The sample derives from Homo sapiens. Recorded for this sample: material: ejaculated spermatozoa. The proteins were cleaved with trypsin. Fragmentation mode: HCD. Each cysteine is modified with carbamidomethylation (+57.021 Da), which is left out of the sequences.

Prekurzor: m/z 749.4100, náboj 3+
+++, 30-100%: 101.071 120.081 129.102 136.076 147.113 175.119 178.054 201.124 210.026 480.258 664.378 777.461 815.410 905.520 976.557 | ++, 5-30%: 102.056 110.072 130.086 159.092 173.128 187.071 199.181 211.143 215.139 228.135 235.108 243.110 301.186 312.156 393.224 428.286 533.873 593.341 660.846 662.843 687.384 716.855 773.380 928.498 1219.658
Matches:
1. DLKESLEIVNQAQLALSFAR at M+1 [toss-up, 55%]
2. DLKESLEIVN(+0.98)QAQLALSFAR [long shot, 25%]
3. DLKESLEIVNQ(+0.98)AQLALSFAR [long shot, 10%]
Precursor neutral mass: 2245.208 Da (M+1 peak)
What each peak is for the first candidate: imm(F) (120.081) | y6 (664.378) | y7 (777.461) | y8 (905.520) | y1 (175.119) | y9 (976.557) | y4 (480.258) | a2 (201.124) | b7 (815.410) | imm(Q) (101.071) | b8 (928.498) | y5 (593.341) | y3 (393.224) | imm(E) (102.056) | int. NQ (243.110) | int. SF (235.108)